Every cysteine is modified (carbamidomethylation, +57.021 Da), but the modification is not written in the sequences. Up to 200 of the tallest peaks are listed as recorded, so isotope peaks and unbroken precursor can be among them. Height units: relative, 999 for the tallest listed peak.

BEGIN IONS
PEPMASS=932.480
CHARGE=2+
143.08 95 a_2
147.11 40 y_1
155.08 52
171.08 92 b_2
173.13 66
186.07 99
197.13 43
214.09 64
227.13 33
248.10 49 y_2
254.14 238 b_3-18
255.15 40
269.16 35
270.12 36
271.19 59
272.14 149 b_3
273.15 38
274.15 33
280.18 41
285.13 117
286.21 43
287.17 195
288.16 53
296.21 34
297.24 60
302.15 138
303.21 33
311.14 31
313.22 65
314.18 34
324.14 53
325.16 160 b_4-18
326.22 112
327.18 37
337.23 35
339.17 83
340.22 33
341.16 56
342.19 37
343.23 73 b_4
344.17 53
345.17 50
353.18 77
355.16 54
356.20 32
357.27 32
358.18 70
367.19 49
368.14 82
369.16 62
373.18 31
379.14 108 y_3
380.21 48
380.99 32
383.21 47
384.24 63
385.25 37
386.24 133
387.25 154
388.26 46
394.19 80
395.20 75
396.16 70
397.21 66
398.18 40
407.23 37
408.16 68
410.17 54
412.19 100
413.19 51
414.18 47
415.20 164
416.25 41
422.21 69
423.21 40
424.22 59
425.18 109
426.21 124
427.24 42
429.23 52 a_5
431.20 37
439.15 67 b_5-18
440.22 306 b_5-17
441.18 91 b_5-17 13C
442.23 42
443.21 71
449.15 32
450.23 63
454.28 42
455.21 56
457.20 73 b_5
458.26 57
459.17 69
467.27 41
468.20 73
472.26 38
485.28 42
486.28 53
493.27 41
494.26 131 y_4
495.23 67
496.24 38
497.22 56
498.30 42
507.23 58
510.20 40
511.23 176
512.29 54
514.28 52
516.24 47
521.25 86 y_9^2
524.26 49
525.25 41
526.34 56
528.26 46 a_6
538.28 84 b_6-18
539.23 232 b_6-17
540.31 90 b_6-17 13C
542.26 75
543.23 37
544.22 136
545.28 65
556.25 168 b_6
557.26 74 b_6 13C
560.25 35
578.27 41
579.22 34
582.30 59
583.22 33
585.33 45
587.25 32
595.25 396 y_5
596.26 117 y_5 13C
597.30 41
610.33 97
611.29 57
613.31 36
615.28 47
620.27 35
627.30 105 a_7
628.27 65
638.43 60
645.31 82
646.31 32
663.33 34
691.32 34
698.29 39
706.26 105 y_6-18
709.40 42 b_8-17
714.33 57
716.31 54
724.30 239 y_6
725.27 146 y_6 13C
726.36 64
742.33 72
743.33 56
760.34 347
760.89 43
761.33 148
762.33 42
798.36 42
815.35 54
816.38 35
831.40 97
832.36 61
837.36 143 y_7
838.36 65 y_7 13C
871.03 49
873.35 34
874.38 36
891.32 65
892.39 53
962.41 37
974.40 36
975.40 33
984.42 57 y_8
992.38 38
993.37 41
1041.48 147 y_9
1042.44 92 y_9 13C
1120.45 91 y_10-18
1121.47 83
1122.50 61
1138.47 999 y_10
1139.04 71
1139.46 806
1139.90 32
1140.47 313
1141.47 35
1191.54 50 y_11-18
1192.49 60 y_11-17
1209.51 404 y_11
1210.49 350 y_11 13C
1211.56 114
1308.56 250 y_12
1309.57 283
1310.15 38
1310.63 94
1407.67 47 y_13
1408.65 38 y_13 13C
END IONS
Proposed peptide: GITANVVAPGFIETDMTK
Estimated confidence: near certain
Elemental formula: C82H134N20O27S
Calculated monoisotopic mass: 1862.9448 Da
Cleavages seen: 16 of 17
Observed mass: 1862.945 Da
Residues the ladder does not order: G1-I2

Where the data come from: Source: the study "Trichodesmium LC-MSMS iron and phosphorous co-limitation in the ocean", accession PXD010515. Species of origin: Trichodesmium erythraeum IMS101. Sample conditions: strain: IMS101. Protease used: trypsin. Which instrument? Orbitrap Fusion. Fragment masses are of low resolution, good to about 0.5 m/z.